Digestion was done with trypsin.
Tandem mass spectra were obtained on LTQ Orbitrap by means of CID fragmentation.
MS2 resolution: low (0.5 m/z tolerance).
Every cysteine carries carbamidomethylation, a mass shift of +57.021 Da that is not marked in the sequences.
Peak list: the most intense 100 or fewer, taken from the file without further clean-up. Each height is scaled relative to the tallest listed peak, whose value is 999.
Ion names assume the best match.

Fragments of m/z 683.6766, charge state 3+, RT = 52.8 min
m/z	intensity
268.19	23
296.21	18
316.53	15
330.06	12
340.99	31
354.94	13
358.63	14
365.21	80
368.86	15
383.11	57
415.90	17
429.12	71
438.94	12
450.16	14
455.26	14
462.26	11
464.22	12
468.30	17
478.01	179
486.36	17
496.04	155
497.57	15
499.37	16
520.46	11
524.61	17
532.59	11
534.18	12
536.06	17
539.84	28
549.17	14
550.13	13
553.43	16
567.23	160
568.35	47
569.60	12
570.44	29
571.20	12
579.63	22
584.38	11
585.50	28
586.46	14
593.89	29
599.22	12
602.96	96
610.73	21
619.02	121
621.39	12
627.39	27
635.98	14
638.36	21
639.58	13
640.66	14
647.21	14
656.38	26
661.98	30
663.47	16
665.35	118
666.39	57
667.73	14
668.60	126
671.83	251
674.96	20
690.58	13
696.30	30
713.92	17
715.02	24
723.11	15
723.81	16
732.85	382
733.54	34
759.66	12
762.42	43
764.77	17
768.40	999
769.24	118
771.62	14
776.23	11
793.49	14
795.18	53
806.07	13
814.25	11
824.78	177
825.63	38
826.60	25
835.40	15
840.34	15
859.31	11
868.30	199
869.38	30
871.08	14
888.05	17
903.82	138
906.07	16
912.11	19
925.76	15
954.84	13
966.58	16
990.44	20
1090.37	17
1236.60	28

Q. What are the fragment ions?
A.
- y9, 990.44
- y9^2+, 496.04
- y11, 1236.60
- y11^2+, 619.02
- y12^2+, 668.60
- y13^2+, 732.85
- y14^2+, 768.40
- y15^2+, 824.78
- y16^2+, 868.30
- y17^2+, 903.82
- y17^3+, 602.96
- b6, 585.50
- b4-H2O, 383.11
- b6-H2O, 567.23
- b7-H2O, 696.30
- b13-H2O^2+ or b13-NH3^2+, 671.83
- b6-H2O isotope, 568.35
- b6 isotope, 586.46

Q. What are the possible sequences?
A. {"ELASLAEVFVNDAFGSSHR": "almost certain"}

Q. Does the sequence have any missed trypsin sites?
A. None.

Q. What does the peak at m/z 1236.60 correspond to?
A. The ion y11 gives the peak at m/z 1236.60; it corresponds to the last 11 residues (FVNDAFGSSHR), charge 1+.

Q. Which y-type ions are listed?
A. y9, y11, y12, y13, y14, y15, y16 and y17.